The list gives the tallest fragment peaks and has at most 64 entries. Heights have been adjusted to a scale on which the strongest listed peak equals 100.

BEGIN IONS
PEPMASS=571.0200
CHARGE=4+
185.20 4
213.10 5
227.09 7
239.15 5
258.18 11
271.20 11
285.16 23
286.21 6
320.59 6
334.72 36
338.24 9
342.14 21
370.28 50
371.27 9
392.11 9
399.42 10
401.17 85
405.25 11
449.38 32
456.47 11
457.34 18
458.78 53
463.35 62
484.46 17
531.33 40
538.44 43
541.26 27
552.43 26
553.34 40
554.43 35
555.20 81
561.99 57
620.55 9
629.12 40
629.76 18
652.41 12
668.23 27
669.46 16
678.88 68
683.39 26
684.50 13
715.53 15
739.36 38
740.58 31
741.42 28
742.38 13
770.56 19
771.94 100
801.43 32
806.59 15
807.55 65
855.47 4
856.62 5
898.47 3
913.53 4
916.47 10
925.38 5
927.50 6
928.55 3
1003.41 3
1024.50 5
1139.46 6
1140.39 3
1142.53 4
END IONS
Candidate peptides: {"HM[Oxidation]FHVAWVDPEDPYK[Label:13C(6)15N(2)]GYR[Label:13C(6)15N(4)]": 0.98}
Molecular formula: C93[13C]12H143N21[15N]6O28S; Calculated monoisotopic mass: 2280.0541 Da; Share of listed intensity explained: 54%; From protein: Acetyl-CoA carboxylase 1 (ACACA, Q13085); Protein's organism: Homo sapiens; Residues whose order the peaks leave open: M2-V5, P10-E11, P13-Y14, G16-Y17
Peaks accounted for:
| m/z | ion |
|---|---|
| 185.20 | y(1) |
| 271.20 | y(4) 2+ |
| 285.16 | b(2) or b(4) 2+ |
| 334.72 | b(5) 2+ |
| 370.28 | b(6) 2+ |
| 401.17 | y(6) 2+ |
| 405.25 | y(3) |
| 458.78 | y(7) 2+ |
| 463.35 | b(7) 2+ |
| 541.26 | y(4) |
| 629.12 | y(10) 2+ |
| 668.23 | b(5) |
| 678.88 | y(11) 2+ |
| 683.39 | b(11) 2+ |
| 715.53 | y(17) 3+ |
| 739.36 | b(6) |
| 771.94 | y(12) 2+ |
| 801.43 | y(6) |
| 807.55 | y(13) 2+ |
| 898.47 | y(7)-H2O |
| 916.47 | y(7) |
| 925.38 | b(7) |
| 1024.50 | b(8) |
| 1139.46 | b(9) |
| 1140.39 | b(9) 13C |
| 1142.53 | y(9) |

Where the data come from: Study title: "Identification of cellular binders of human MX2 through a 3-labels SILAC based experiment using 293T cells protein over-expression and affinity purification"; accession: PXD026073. The specimen is from Homo sapiens. The sample: strain: 293T; material: cell lysate; extract: streptavidin affinity purification. Digestion protease: trypsin. What were the spectra measured on? LTQ Orbitrap Velos. Expect fragment mass errors of up to 0.5 m/z.